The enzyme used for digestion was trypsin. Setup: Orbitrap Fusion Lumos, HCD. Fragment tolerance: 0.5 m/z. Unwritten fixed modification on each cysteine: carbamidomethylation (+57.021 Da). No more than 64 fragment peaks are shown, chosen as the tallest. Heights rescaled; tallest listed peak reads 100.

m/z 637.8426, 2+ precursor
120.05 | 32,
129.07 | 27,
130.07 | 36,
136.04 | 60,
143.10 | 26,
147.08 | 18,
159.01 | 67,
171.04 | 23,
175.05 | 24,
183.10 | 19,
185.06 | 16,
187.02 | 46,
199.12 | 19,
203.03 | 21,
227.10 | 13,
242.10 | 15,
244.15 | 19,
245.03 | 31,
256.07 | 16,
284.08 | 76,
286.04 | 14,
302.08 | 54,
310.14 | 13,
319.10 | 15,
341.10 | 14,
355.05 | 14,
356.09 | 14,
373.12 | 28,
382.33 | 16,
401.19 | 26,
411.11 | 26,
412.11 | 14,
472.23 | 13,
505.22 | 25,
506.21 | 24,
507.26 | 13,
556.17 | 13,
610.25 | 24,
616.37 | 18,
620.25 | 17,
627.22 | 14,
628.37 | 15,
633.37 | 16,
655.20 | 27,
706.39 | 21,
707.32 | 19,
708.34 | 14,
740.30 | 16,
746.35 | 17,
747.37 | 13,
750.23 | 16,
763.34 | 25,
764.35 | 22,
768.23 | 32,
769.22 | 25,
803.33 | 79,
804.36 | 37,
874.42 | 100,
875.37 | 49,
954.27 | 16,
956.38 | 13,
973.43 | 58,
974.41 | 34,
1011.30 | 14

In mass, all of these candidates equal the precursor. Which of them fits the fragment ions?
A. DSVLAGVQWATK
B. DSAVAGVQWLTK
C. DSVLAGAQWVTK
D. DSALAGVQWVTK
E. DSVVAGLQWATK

DSVVAGLQWATK, option E.

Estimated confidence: secure, 99%
Ion assignments:
| m/z | ion |
|---|---|
| 129.07 | y(1)-H2O |
| 130.07 | y(1)-NH3 |
| 147.08 | y(1) |
| 159.01 | immonium W |
| 175.05 | a(2) |
| 185.06 | b(2)-H2O |
| 203.03 | b(2) |
| 284.08 | b(3)-H2O |
| 302.08 | b(3) |
| 319.10 | y(3) |
| 373.12 | a(4) |
| 401.19 | b(4) |
| 472.23 | b(5) |
| 505.22 | y(4) |
| 633.37 | y(5) |
| 746.35 | y(6) |
| 803.33 | y(7) |
| 804.36 | y(7) isotope |
| 874.42 | y(8) |
| 875.37 | y(8) isotope |
| 956.38 | b(9) |
| 973.43 | y(9) |
| 974.41 | y(9) isotope |